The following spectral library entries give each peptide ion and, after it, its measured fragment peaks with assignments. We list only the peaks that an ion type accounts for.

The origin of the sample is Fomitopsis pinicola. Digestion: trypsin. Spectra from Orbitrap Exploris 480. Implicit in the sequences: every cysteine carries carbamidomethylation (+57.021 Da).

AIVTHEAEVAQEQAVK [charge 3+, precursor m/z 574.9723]
[129.102,161] [y(1)-H2O]|[130.086,107] [y(1)-NH3]|[147.113,269] [y(1)]|[157.133,999] [a(2)]|[185.128,310] [b(2)]|[200.104,110] [internal-AQ]|[239.113,152] [internal-TH]|[246.181,116] [y(2)]
[258.108,108] [internal-QE]|[267.108,104] [internal-HE]|[317.218,101] [y(3)]|[329.146,66] [internal-AQE]|[445.276,97] [y(4)]|[467.189,61] [internal-HEAE]|[557.291,62] [y(5)-NH3]|[651.344,147] [b(6)]
[669.837,176] [y(12) 2+]|[685.358,86] [y(6)-NH3]|[702.376,236] [y(6)]|[722.385,222] [b(7)]|[773.419,348] [y(7)]|[851.426,588] [b(8)]|[872.482,96] [y(8)]|[950.492,124] [b(9)]
Confidence in the match: firm, 99%